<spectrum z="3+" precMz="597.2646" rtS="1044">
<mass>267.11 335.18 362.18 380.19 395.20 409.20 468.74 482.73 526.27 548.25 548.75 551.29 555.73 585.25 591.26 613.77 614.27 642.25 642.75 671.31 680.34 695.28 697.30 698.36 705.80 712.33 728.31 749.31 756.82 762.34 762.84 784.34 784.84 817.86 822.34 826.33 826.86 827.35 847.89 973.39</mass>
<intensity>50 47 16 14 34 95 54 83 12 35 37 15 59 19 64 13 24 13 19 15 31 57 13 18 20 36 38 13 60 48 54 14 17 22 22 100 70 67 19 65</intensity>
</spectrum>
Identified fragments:
| m/z | ion |
|---|---|
| 826.33 | y7 |
| 409.20 | b7^2+ |
| 482.73 | b8^2+ |
| 826.86 | y14^2+ |
| 973.39 | y8 |
| 591.26 | parent-H2O^3+ |
| 756.82 | b13^2+ |
| 555.73 | y9^2+ |
| 695.28 | y6 |
| 762.84 | y13^2+ M+1 |
| 267.11 | b2 |
| 762.34 | y13^2+ |
| 335.18 | y3 |
| 728.31 | b12^2+ |
| 548.75 | b9^2+ M+1 |
| 548.25 | b9^2+ |
| 680.34 | b6 |
| 822.34 | b14^2+ |
| 817.86 | y14-H2O^2+ |
| 705.80 | y12^2+ |
| 362.18 | b3-H2O |
| 380.19 | b3 |
| 613.77 | b10^2+ |
| 697.30 | y12-NH3^2+ |
Candidate sequences:
- HELKGDHFMMNDGMK: confident
Modifications: none; Formula: C75H116N22O23S3; Calculated monoisotopic mass: 1788.7746 Da; Backbone bonds with an ion: 11 of 14; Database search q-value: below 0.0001; Residues whose order the peaks leave open: K4-D6, N11-D12

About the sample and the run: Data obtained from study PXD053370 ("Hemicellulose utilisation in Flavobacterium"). The sample was taken from Flavobacterium sp. F52. Cultures harvested at mid-late growth, lysed by boiling in LDS buffer, single SDS-PAGE gel band excised, reduced/alkylated, trypsin digested; nanoLC-ESI-MS/MS on Orbitrap Fusion, 60 min gradient, 25 cm column; MaxQuant LFQ. Sample conditions: strain: DSM2064 (UW101); material: whole cells; medium: minimal A medium with xyloglucan. The peptides come from proteins digested with trypsin. Tandem mass spectra were obtained on Orbitrap Fusion.